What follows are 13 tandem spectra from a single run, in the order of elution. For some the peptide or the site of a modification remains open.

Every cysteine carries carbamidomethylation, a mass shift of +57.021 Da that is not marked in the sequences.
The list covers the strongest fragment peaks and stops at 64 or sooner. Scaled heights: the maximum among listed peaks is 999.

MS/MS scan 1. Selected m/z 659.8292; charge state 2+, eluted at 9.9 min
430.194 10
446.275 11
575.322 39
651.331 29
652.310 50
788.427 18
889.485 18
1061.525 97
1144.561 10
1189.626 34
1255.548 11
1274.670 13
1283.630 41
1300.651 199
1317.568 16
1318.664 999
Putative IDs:
1. EKGDTNVESAIR, probability 0.99
PTMs: none
Mass error: -6.5 ppm
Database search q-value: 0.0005
Fragment matches: 1318.66 [precursor], 1061.53 [y10], 575.32 [y5], 1189.63 [y11], 651.33 [precursor-NH3 2+], 788.43 [y7], 889.49 [y8], 446.28 [y4], 430.19 [b4], 1144.56 [b11]

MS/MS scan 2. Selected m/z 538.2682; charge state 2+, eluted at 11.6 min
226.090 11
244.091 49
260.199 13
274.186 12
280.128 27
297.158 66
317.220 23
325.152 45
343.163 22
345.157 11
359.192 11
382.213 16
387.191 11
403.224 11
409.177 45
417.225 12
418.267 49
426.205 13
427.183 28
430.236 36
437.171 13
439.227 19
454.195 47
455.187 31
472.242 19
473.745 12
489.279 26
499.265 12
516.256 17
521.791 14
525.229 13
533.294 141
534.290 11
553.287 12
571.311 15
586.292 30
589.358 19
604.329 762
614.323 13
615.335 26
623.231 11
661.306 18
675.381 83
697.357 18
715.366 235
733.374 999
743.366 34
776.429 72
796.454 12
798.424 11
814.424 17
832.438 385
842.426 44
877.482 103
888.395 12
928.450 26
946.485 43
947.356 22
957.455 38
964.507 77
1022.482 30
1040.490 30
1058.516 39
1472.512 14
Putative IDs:
1. ENVEADTGLK, probability 0.99
PTMs: none
Mass error: +2.3 ppm
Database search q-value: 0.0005
Fragment matches: 733.37 [y7], 604.33 [y6], 832.44 [y8], 715.37 [y7-H2O], 533.29 [y5], 418.27 [y4], 244.09 [b2], 454.20 [b4-H2O], 325.15 [b3-H2O], 946.49 [y9], 317.22 [y3], 343.16 [b3], 814.42 [y8-H2O], 260.20 [y2], 525.23 [b5-H2O], 473.75 [y9 2+], 387.19 [int DTGL]

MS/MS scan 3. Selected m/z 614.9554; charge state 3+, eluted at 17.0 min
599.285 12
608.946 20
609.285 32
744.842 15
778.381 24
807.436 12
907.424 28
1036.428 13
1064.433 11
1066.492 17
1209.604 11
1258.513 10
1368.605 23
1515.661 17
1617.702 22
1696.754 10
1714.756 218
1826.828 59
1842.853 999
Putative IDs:
1. KPEDVTHEEYASFYK, probability 0.90
PTMs: none
Mass error: -1.5 ppm
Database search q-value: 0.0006
Fragment matches: 1842.85 [precursor], 1714.76 [y14], 609.29 [precursor-NH3 3+], 907.42 [y7], 778.38 [y6], 1368.61 [b12-H2O], 1617.70 [y13], 608.95 [precursor-H2O 3+], 1515.66 [b13-H2O], 744.84 [y12 2+], 1696.75 [b14]

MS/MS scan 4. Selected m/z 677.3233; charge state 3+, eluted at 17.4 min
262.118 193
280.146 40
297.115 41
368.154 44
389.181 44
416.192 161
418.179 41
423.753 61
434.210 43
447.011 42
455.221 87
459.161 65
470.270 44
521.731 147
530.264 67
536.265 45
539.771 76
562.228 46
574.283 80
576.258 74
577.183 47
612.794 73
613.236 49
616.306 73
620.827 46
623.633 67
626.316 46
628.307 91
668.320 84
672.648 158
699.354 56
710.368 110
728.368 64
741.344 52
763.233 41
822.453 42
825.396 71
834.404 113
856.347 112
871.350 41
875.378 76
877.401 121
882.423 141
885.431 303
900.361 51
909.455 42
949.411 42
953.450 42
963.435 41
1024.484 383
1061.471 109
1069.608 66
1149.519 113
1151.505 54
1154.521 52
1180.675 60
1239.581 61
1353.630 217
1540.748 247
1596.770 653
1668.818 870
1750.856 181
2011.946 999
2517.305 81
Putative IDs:
1. FNTAGSDVTIAAGDGVHQNR, probability 0.90
PTMs: none
Mass error: -6.5 ppm
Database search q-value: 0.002
Fragment matches: 1596.77 [y16], 1024.48 [y10], 262.12 [b2], 1750.86 [y18-H2O], 416.19 [b4-H2O], 882.42 [y8], 834.40 [y17 2+], 710.37 [y6], 628.31 [y19 3+], 875.38 [b9-H2O], 825.40 [y7], 536.27 [y4-H2O], 434.21 [b4], 953.45 [y9]

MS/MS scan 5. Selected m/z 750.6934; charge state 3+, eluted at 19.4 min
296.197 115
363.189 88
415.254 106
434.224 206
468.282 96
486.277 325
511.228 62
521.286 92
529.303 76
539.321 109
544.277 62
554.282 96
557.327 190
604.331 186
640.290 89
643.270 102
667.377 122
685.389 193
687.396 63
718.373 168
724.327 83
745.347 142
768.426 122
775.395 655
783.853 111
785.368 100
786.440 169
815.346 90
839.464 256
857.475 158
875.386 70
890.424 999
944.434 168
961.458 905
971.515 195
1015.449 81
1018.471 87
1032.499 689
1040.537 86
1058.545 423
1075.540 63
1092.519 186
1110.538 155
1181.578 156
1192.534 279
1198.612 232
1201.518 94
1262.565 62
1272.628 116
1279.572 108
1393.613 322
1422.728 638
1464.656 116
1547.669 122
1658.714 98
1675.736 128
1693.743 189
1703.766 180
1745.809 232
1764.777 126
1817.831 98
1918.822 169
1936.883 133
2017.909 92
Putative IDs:
1. LTVTAAQTANSCAADGNGIADTK, probability 0.99
PTMs: only the fixed ones
Mass error: -0.5 ppm
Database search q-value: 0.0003
Fragment matches: 890.42 [y9], 961.46 [y10], 1032.50 [y11], 775.40 [y8], 1058.55 [b11], 1393.61 [y14], 1192.53 [y12], 839.46 [b9-H2O], 434.22 [y4], 971.52 [b10], 685.39 [b7], 557.33 [b6], 1693.74 [y17], 604.33 [y6], 1703.77 [b18], 786.44 [b8], 944.43 [y10-NH3], 718.37 [y7], 857.48 [b9], 1936.88 [y20], 1675.74 [y17-H2O], 1764.78 [y18], 667.38 [b7-H2O], 1547.67 [y16-H2O], 768.43 [b8-H2O], 1464.66 [y15], 296.20 [b3-H2O], 539.32 [b6-H2O], 1279.57 [y13], 415.25 [b4], 1817.83 [y19-H2O], 468.28 [b5-H2O], 2017.91 [y21-H2O], 640.29 [y13 2+], 363.19 [y3], 1018.47 [y21 2+], 1040.54 [b11-H2O], 529.30 [y5-H2O]

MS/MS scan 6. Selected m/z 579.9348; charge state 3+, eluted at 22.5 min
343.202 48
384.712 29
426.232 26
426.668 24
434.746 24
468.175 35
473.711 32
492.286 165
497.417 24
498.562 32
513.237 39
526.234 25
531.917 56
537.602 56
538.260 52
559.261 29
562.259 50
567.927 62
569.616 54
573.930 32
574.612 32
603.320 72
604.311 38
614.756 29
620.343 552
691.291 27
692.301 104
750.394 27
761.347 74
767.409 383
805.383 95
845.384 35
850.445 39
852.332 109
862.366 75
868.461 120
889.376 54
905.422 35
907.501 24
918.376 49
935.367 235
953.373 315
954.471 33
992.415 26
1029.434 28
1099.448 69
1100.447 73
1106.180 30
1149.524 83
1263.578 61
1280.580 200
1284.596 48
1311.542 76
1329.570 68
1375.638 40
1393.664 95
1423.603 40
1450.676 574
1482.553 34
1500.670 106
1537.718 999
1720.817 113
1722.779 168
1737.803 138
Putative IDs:
1. EASGIHDCTFQTIMK, probability 0.99
PTMs: only the fixed ones
Mass error: -2.1 ppm
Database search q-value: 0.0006
Protein: Actin-1 (L914_14321, W2IIE4)
Location: 271-285
Protein's organism: Phytophthora nicotianae
Fragment matches: 1537.72 [y13], 1450.68 [y12], 620.34 [y5], 767.41 [y6], 953.37 [b9-H2O], 1280.58 [y10], 492.29 [y4], 1737.80 [precursor], 868.46 [y7], 852.33 [b8-H2O], 692.30 [b7-H2O], 1393.66 [y11], 1100.45 [b10-H2O], 603.32 [y5-NH3], 850.45 [y7-H2O], 573.93 [precursor-H2O 3+], 614.76 [b11-H2O 2+], 750.39 [y6-NH3], 426.67 [b8-H2O 2+]

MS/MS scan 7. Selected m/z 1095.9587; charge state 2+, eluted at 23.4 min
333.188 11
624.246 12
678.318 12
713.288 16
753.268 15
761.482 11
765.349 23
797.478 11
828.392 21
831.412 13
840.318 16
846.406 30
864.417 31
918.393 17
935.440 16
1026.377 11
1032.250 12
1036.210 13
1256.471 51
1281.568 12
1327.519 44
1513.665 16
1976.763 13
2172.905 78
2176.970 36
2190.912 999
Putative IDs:
1. TLNSFDSVATEDASECSSDR, probability 0.90
PTMs: only the fixed ones
Mass error: +0.4 ppm
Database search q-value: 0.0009
Fragment matches: 2190.91 [precursor], 1256.47 [y11], 1327.52 [y12], 864.42 [b8], 846.41 [b8-H2O], 765.35 [b7], 935.44 [b9], 840.32 [y7], 1976.76 [y18], 678.32 [b6], 624.25 [y5], 1026.38 [y9]

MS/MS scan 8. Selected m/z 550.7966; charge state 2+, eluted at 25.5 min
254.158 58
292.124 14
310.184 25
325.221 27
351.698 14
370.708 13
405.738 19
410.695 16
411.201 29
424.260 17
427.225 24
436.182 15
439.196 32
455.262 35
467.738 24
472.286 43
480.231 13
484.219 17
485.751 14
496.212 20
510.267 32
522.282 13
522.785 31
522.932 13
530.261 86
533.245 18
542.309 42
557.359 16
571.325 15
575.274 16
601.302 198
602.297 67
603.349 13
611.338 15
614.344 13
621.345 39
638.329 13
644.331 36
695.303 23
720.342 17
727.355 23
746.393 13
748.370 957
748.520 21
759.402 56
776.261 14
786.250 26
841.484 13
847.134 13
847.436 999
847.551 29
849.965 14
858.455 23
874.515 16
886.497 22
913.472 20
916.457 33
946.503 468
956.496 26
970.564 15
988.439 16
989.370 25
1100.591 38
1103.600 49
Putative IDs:
1. GPVVFAGYYK, probability 0.99
PTMs: none
Mass error: +7.6 ppm
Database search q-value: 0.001
Protein: Long-chain-fatty-acid--CoA ligase (AM587_10008701, W2IPW8)
Location: 478-487
Protein's organism: Phytophthora nicotianae
Fragment matches: 847.44 [y7], 748.37 [y6], 946.50 [y8], 601.30 [y5], 530.26 [y4], 439.20 [int FAGY], 571.33 [b6], 522.28 [y9 2+]

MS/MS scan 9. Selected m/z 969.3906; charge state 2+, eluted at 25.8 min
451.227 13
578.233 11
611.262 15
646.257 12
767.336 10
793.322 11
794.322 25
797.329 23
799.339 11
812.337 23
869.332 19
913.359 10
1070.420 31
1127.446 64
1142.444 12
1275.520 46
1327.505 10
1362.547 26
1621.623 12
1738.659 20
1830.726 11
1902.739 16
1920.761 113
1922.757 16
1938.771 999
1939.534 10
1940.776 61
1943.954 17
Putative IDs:
1. SLDCTSFGGTDGECEFR, probability 0.90
PTMs: only the fixed ones
Mass error: +5.1 ppm
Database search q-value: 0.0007
Fragment matches: 1127.45 [y10], 1070.42 [y9], 797.33 [y6], 869.33 [y15 2+], 611.26 [y4], 451.23 [y3], 646.26 [b6-H2O], 793.32 [b7-H2O], 1327.51 [b13]

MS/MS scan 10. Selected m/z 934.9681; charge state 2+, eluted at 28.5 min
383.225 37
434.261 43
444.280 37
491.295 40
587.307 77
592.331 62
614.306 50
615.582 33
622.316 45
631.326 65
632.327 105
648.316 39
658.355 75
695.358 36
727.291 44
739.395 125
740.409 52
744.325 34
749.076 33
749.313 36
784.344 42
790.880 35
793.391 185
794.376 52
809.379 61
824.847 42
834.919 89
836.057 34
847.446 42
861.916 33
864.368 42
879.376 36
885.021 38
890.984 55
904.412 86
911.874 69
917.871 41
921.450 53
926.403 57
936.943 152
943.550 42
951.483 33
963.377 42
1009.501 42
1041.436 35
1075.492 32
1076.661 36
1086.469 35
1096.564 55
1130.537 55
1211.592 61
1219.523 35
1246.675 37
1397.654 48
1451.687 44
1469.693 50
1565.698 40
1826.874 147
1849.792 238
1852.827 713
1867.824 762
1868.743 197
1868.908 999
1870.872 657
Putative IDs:
1. TVSIADADSGNVFTGSTVK, probability 0.90
PTMs: none
Mass error: +2.8 ppm
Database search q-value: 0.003
Fragment matches: 739.40 [y7], 587.31 [b6], 592.33 [y6], 1211.59 [y12], 1096.56 [y11], 1130.54 [b12], 1397.65 [y14], 434.26 [y4], 383.23 [b4-H2O]

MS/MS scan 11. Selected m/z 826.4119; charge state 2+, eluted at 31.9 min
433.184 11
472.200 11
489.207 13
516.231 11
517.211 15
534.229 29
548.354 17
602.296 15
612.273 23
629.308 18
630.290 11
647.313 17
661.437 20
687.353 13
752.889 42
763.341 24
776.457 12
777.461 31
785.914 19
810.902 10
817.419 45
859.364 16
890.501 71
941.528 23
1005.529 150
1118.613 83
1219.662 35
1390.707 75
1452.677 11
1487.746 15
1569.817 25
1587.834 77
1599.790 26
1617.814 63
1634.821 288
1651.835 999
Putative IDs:
1. FPVIMNPVNAGYSDK, probability 0.60
2. anything else, probability 0.40
Fragment matches: 1390.71 [b13], 817.42 [precursor-H2O 2+], 752.89 [y14 2+], 1487.75 [y14-NH3]

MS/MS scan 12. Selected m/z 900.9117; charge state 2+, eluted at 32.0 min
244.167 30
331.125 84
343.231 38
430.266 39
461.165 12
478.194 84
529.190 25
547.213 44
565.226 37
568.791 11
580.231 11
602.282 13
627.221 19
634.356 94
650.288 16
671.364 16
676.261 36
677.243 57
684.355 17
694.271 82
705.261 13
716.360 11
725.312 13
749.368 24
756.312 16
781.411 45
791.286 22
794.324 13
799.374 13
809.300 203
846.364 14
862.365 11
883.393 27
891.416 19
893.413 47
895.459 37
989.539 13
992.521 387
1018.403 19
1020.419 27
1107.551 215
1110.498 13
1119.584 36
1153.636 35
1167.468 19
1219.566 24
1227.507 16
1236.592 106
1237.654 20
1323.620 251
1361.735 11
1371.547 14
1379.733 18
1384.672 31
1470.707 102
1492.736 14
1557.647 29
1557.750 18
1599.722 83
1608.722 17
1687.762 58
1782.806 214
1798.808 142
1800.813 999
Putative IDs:
1. NSEFSEDPNFGFSVPK, probability 0.99
PTMs: none
Mass error: +4.8 ppm
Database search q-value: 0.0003
Fragment matches: 1800.81 [precursor], 992.52 [y9], 1323.62 [y12], 1107.55 [y10], 809.30 [b7], 1236.59 [y11], 1470.71 [y13], 634.36 [y6], 331.13 [b3], 478.19 [b4], 1599.72 [y14], 694.27 [b6], 677.24 [b6-NH3], 547.21 [b5-H2O], 430.27 [y4], 343.23 [y3], 565.23 [b5], 895.46 [y8], 676.26 [b6-H2O], 244.17 [y2], 1557.65 [b14], 1219.57 [y11-NH3], 791.29 [b7-H2O], 1167.47 [b10], 1371.55 [b12], 461.17 [b4-NH3]

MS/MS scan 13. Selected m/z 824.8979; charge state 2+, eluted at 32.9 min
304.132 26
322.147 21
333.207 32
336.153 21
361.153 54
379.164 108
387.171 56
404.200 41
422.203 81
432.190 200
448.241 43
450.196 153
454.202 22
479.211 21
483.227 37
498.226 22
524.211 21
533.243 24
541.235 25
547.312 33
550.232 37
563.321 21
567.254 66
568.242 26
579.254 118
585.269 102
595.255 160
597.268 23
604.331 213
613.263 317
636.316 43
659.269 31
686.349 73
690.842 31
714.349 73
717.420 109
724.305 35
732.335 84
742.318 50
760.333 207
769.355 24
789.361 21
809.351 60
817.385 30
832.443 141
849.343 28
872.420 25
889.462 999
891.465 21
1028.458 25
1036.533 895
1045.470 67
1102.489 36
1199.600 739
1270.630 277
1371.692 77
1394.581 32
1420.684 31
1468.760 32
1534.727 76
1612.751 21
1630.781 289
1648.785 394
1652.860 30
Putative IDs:
1. GGYTAYFGDLGVDSVK, probability 0.99
PTMs: none
Mass error: +1.9 ppm
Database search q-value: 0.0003
Fragment matches: 889.46 [y9], 1036.53 [y10], 1199.60 [y11], 1648.79 [precursor], 613.26 [b6], 1270.63 [y12], 604.33 [y6], 760.33 [b7], 432.19 [b5-H2O], 595.26 [b6-H2O], 450.20 [b5], 832.44 [y8], 717.42 [y7], 379.16 [b4], 585.27 [a6], 732.34 [a7], 422.20 [a5], 1371.69 [y13], 1534.73 [y14], 686.35 [y13 2+], 1045.47 [b10], 361.15 [b4-H2O], 742.32 [b7-H2O], 448.24 [y4], 483.23 [int TAYF], 1102.49 [b11], 547.31 [y5], 333.21 [y3], 872.42 [y9-NH3]

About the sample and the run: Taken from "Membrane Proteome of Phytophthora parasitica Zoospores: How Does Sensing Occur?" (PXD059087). The sample originates from Phytophthora nicotianae. Experimental condition: material: zoospore cell body membrane fraction; time: zoospore stage; medium: V8 liquid medium, then 2% water agar for 7 days, zoospores released in water; extract: membrane-enriched (Mem-PER), SDS-PAGE gel band in-gel tryptic digest. The proteins had been digested by trypsin. Analysis was carried out on timsTOF Pro.